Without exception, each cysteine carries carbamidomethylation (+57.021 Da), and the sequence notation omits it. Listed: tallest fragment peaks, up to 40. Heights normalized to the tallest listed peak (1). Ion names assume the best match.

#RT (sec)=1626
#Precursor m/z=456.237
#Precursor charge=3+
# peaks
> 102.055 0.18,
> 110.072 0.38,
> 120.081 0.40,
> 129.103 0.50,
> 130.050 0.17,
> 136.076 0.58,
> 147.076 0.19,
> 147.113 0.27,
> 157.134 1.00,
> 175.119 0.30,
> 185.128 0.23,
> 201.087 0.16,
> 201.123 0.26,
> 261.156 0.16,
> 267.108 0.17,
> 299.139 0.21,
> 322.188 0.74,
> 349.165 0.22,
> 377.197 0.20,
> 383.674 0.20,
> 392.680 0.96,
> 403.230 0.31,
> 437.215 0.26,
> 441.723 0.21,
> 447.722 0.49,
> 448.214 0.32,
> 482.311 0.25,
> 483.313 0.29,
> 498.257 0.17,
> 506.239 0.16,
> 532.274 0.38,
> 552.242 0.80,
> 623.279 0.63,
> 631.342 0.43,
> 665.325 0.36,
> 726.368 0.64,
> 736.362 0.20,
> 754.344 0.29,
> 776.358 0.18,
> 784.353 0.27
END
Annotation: b5 at 552.242 | b6 at 623.279 | y1-H2O at 129.103 | y6 at 631.342 | y5 at 532.274 | immonium H at 110.072 | y4 at 403.230 | y1 at 147.113 | b4 at 437.215 | b7 at 736.362 | immonium E at 102.055 | b2 at 267.108 | y2 at 261.156
Peptide: HEVADAIVEAANK (prob. 99%)
Modified residues: none | Formula: C58H95N17O21 | Calculated mass: 1365.6888 Da | Backbone bonds with an ion: 9 of 12 | Protein: GCN5-related N-acetyltransferase (Rv0730, I6XW38) | Residues: 39-51 | Order taken from the database: H1-E2, V3-A4

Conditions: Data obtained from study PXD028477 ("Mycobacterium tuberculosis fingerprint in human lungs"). Species listed for the study: Homo sapiens and Mycobacterium tuberculosis H37Rv. Sample details: material: exhaled breath condensate; extract: total protein, trypsin digest. Proteolytic enzyme: trypsin. MS instrument: Q Exactive HF-X.